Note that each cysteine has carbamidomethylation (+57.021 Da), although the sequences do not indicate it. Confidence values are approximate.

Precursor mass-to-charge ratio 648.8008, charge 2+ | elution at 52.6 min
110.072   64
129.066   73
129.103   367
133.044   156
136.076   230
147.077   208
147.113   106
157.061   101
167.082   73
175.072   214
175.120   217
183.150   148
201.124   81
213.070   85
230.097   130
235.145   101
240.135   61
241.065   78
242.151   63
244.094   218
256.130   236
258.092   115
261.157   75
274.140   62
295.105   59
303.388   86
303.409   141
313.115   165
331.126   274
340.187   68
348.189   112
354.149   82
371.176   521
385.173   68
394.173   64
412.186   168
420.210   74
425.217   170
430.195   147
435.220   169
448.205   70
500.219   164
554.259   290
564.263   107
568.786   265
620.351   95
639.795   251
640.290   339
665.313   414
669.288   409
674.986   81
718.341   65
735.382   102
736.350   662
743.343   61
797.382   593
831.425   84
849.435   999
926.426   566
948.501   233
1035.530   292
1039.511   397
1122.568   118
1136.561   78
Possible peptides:
- CPLEKDESYR (confidence 0.99)
Calculated monoisotopic mass: 1295.5816 Da | Precursor mass error: +4.2 ppm | Cleavages seen: 8 of 9 | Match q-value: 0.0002 | Protein match: NPC intracellular cholesterol transporter 2 homolog a (Npc2a, Q9VQ62) | Observed mass: 1295.587 Da
Fragment assignments: 175.120 [y(1)] | 425.217 [y(3)] | 554.259 [y(4)] | 669.288 [y(5)] | 797.382 [y(6)] | 926.426 [y(7)] | 1039.511 [y(8)] | 1136.561 [y(9)] | 568.786 [y(9)²⁺] | 258.092 [b(2)] | 371.176 [b(3)] | 500.219 [b(4)] | 743.343 [b(6)] | 133.044 [a(1)] | 230.097 [a(2)] | 639.795 [precursor-H2O²⁺] | 640.290 [precursor-NH3²⁺] | 340.187 [PLE internal] | 136.076 [imm Y]

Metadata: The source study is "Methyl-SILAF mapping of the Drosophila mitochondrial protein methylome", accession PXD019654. Sample: Drosophila melanogaster. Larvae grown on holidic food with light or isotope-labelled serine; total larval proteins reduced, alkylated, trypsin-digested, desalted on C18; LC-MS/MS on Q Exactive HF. Digestion of the proteins employed trypsin. Fragmentation was done with HCD.